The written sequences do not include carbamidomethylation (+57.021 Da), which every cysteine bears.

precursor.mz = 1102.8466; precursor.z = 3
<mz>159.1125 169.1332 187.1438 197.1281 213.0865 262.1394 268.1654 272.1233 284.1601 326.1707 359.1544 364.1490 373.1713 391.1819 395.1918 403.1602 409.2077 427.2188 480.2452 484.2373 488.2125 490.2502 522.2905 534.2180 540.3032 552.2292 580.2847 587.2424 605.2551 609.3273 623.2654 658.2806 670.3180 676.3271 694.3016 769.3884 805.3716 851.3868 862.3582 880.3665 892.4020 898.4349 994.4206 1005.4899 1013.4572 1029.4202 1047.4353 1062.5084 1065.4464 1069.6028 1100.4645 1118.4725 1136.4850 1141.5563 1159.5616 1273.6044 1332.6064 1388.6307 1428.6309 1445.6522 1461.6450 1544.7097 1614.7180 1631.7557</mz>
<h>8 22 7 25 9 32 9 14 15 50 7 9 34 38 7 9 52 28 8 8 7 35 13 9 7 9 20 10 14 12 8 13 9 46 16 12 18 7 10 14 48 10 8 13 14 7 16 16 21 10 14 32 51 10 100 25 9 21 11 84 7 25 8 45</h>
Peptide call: TSTFDAAGEGGAAPVETISVGDNPGLSEWVEDK
Match confidence: 99%
Modified residues: none
Monoisotopic mass: 3305.5212 Da
Share of listed intensity explained: 81%
Organism: Ruegeria pomeroyi
Precursor neutral mass: 3305.518 Da
Annotation:
- 1159.56: y10
- 1445.65: y13
- 1136.49: b13
- 326.17: PVE internal
- 892.40: y7
- 676.33: y5
- 1631.76: y15
- 391.18: y3
- 490.25: y4
- 373.17: y3-H2O
- 262.14: y2
- 1118.47: b13-H2O
- 427.22: PVET internal
- 197.13: PV internal
- 1544.71: y14
- 1273.60: y11
- 169.13: PV-CO internal
- 1388.63: y12
- 1065.45: b12
- 580.28: y10++
- 805.37: y6
- 694.30: b7
- 1062.51: y9
- 1047.44: b12-H2O
- 880.37: b9
- 605.26: b6-H2O
- 272.12: b3-H2O
- 1005.49: y8
- 1428.63: y13-NH3
- 1141.56: y10-H2O
- 862.36: b9-H2O
- 1332.61: b15
- 534.22: b5-H2O
- 670.32: PGLSEW internal
- 403.16: SEW internal
- 364.15: TFD internal
- 552.23: b5
- 268.17: APV internal
- 623.27: b6
- 484.24: PGLSE internal
- 1614.72: y15-NH3
- 359.15: SVGD internal
- 540.30: PVETI internal
- 1461.65: b16

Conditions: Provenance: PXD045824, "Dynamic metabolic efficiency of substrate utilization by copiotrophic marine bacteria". Species listed for the study: Alteromonas macleodii and Ruegeria pomeroyi DSS-3. Recorded for this sample: strain: DSS-3; material: cells; medium: acetate. Protease for the digest: trypsin. Mass spectrometer: Orbitrap Fusion.